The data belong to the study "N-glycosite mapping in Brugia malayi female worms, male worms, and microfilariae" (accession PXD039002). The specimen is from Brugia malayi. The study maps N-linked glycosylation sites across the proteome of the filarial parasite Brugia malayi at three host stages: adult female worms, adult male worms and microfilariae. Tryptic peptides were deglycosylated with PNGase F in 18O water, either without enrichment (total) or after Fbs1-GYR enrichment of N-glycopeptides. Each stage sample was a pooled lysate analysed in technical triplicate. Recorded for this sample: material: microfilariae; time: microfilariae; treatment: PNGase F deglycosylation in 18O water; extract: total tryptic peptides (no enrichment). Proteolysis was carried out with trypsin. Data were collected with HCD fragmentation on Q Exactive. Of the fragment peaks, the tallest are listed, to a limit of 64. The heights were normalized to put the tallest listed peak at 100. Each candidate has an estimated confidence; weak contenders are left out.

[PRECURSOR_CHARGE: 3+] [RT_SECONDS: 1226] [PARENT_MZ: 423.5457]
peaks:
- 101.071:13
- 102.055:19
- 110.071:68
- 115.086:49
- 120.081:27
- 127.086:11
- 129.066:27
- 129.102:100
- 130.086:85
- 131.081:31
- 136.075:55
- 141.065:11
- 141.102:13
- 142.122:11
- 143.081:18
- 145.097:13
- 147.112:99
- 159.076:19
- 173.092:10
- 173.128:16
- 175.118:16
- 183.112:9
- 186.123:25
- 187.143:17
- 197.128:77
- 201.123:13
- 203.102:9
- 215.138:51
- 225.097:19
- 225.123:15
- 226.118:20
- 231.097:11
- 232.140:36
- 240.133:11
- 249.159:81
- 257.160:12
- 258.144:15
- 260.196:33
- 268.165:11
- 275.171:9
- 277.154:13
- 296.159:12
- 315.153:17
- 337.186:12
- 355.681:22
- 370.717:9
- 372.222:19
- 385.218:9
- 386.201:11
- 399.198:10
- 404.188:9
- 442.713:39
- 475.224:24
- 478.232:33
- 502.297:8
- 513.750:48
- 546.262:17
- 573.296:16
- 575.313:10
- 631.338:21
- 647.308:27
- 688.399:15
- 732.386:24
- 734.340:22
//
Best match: ELAASSHSNPQK (prob. 0.99)
Formula: C52H85N17O20
Calculated monoisotopic mass: 1267.6157 Da
Intensity explained: 42%
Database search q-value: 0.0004
Measured neutral mass: 1267.615 Da
Residues the ladder does not order: E1-L2, S8-N9
Peaks accounted for: y1 +K (147.112), y2 +Q (275.171), y3 +P (372.222), y5 +SN (573.296), y6^2 +H (355.681), y7^2 +S (399.198), y8^2 +S (442.713), y9^2 +A (478.232), y10^2 +A (513.750), y1-H2O (129.102), y1-NH3 (130.086), y2-H2O (257.160), y2-NH3 (258.144), b2-H2O (225.123), b3-H2O (296.159), a1 (102.055), a2 (215.138), imm(Q) (101.071), imm(H) (110.071)